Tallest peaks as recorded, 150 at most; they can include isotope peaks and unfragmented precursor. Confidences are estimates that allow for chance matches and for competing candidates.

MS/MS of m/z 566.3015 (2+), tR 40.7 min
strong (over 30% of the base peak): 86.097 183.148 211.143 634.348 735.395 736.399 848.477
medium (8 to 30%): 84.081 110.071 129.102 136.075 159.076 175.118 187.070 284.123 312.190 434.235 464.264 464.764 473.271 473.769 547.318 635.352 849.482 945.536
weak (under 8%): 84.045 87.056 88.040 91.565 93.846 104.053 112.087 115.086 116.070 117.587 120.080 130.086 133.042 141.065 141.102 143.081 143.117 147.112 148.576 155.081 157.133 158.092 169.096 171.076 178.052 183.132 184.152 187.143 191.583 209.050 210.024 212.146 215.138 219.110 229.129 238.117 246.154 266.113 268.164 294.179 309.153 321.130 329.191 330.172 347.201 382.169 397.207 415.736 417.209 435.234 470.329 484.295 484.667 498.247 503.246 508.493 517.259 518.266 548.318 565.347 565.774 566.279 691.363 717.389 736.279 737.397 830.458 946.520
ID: DAPLTSLSTAR [99%]
Mods: none | Molecular formula: C47H82N14O18 | Precursor error: -4.2 ppm | Intensity explained: 75% | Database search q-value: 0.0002 | Protein's organism: Nitrospira moscoviensis | Observed mass: 1130.588 Da | Residues the ladder does not order: D1-A2
Peak assignments: 86.097 imm(L/I); 88.040 a1; 112.087 imm(R-NH3); 141.102 internal AP-CO; 158.092 y1-NH3; 159.076 a2; 169.096 internal AP; 175.118 y1; 183.148 internal PL-CO; 184.152 internal PL-CO isotope; 187.070 b2; 187.143 internal LT-CO; 211.143 internal PL; 212.146 internal PL isotope; 215.138 internal LT; 229.129 y2-NH3; 246.154 y2; 266.113 b3-H2O; 284.123 b3; 294.179 internal PLT-H2O; 312.190 internal PLT; 329.191 y3-H2O; 330.172 y3-NH3; 347.201 y3; 397.207 b4; 415.736 y8-H2O++; 417.209 y4-NH3; 434.235 y4; 435.234 y4 isotope; 464.264 y9-H2O++; 464.764 y9-H2O++ isotope; 473.271 y9++; 473.769 y9++ isotope; 547.318 y5; 548.318 y5 isotope; 634.348 y6; 635.352 y6 isotope; 717.389 y7-H2O; 735.395 y7; 736.399 y7 isotope; 737.397 y7 2nd isotope; 848.477 y8; 849.482 y8 isotope; 945.536 y9

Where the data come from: Material from Nitrospira moscoviensis was analysed. Recorded for this sample: run type: fraction series; strain: M-1; genome: NZ_CP011801.1; material: cells; medium: NOB mineral salts medium with nitrite; setting: membrane bioreactor, steady state; extract: soluble protein fraction, high pH reversed-phase fractionated; fraction: high pH fraction 3. Enzyme used for proteolysis: trypsin. Recorded on Q Exactive.